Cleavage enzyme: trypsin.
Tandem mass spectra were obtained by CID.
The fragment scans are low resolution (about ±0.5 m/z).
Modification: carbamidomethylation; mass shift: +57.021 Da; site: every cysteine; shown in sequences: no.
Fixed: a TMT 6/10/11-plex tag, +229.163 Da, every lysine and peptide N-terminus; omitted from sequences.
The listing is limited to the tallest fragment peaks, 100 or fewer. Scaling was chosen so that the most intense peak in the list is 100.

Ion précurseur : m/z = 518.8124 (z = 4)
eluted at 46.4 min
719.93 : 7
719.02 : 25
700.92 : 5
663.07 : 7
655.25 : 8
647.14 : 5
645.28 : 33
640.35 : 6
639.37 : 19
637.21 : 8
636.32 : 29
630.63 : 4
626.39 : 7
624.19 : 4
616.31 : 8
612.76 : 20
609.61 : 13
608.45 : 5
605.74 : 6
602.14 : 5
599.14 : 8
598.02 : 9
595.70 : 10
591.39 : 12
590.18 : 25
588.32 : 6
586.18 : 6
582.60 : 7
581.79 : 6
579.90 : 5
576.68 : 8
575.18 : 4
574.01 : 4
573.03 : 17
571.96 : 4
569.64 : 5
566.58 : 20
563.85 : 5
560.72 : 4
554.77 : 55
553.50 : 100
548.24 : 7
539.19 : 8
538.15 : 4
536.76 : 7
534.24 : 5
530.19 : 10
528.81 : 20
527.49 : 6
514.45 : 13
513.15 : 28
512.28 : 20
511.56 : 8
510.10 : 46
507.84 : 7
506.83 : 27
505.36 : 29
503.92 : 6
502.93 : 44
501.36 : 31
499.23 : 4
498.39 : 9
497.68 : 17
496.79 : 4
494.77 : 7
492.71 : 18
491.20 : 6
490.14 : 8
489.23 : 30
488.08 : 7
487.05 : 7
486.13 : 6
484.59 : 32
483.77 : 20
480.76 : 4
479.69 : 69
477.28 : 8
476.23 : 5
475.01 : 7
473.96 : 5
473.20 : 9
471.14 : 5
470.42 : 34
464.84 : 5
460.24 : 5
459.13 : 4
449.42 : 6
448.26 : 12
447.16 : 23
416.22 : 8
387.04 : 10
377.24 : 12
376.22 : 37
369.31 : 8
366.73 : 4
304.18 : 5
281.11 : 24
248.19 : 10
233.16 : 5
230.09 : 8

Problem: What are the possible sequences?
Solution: ADGFQKPPHFIK 0.98

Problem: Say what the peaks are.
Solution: 376.22 y1; 377.24 y1 isotope; 416.22 b2; 473.20 b3; 479.69 b9^3; 484.59 y6^2; 489.23 y2; 490.14 y2 isotope; 514.45 parent-18^4; 553.50 b6^2; 636.32 y3; 637.21 y3 isotope; 719.02 b9^2

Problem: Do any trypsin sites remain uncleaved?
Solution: Zero missed sites.

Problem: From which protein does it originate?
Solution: BCLAF1 and THRAP3 family member 3 (Bclaf3, A2AG58), residues 611 to 622.

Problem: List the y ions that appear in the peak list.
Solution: y1, y2, y3 and y6.